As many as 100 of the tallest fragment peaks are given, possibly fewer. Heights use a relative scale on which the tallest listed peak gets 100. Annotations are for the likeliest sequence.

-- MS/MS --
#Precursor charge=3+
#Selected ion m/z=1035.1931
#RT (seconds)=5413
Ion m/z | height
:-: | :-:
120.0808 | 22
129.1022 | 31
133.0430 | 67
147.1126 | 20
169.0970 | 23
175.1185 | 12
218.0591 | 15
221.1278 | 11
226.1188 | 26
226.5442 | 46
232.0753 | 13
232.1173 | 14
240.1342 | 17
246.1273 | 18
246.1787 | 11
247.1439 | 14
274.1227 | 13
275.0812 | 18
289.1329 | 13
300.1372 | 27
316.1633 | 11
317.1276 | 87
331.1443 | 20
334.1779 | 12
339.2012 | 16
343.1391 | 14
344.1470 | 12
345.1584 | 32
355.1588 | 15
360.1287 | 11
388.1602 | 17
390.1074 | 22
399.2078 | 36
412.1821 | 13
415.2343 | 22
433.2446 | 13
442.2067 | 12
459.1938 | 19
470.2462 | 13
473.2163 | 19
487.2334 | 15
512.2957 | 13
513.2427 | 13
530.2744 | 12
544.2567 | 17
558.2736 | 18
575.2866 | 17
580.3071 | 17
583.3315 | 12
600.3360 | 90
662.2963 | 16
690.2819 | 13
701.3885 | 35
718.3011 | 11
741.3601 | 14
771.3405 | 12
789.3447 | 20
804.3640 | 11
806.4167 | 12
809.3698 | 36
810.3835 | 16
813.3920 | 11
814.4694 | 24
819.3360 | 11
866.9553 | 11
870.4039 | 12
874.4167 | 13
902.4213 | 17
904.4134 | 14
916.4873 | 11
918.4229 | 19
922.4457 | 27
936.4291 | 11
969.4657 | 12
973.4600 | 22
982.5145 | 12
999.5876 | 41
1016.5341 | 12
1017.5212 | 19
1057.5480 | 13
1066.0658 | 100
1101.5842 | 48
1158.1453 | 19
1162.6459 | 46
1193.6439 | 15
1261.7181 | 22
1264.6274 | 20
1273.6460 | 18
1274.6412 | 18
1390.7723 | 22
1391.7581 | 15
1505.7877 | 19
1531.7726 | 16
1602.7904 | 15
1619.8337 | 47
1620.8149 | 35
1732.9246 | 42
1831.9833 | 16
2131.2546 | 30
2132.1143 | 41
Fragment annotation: 147.1126 y1, 246.1787 y2, 600.3360 y5, 701.3885 y6, 814.4694 y7, 999.5876 y9, 1162.6459 y10, 1261.7181 y11, 1390.7723 y12, 1505.7877 y13, 1619.8337 y14, 1732.9246 y15, 866.9553 y15 2+, 1831.9833 y16, 916.4873 y16 2+, 1017.5212 y18 2+, 1066.0658 y19 2+, 1101.5842 y20 2+, 1193.6439 y22 2+, 1273.6460 y23 2+, 317.1276 b3, 487.2334 b5, 558.2736 b6, 718.3011 b7, 789.3447 b8, 902.4213 b9, 973.4600 b10, 1602.7904 y14-NH3, 1057.5480 y19-NH3 2+, 1264.6274 y23-H2O 2+, 771.3405 b8-H2O, 129.1022 a2, 289.1329 a3, 530.2744 a6, 169.0970 AP internal, 218.0591 GC(cam) internal, 232.0753 AC(cam) internal, 240.1342 APA internal, 246.1273 C(cam)L-CO internal, 274.1227 C(cam)L internal, 300.1372 PAM internal, 331.1443 GC(cam)L internal, 344.1470 DEV internal, 345.1584 C(cam)AL internal, 355.1588 PEQ internal, 399.2078 PAMV internal, 133.0430 imm. C(cam)
Rank 1: VGC(cam)LGAC(cam)ALAPAMVINDEVYGKLTPEQVK, high
PTMs: carbamidomethylation on C3 and carbamidomethylation on C7 | Molecular formula: C135H223N35O42S3 | Precursor mass error: +0.7 ppm | Backbone bonds with an ion: 21 of 28 | Taxon: Fervidobacterium pennivorans | Order taken from the database: V1-C3, L4-G5, A12-M13, G21-K22, P25-Q27

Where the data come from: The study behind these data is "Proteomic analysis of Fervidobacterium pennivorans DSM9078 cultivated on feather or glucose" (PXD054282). Organism(s): Fervidobacterium pennivorans DSM 9078. Sample details: strain: DSM 9078; genome: CP003260. Protein digestion was performed with trypsin. The instrument was Orbitrap Exploris 480.